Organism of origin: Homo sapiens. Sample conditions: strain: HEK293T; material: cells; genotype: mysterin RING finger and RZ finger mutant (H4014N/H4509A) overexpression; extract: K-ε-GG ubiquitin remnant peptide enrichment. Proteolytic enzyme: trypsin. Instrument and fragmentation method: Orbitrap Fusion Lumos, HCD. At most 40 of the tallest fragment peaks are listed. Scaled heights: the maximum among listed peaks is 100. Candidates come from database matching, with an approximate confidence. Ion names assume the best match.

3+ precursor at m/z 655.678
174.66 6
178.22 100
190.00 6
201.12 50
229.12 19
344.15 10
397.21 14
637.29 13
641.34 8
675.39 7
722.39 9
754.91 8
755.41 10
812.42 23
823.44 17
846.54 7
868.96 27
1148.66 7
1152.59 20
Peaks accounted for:
201.12  a2
868.96  y14++
812.42  y13++
1152.59  y9
229.12  b2
823.44  y6
344.15  int LDD
755.41  y12++ M+1
722.39  y5
754.91  y12++
Peptide call: DLLDDLKSELTGK(gg)FEK
Estimated probability: 0.85
Calculated monoisotopic mass: 1964.0102 Da
From protein: Annexin A5 (ANXA5, P08758)
Taxon: Homo sapiens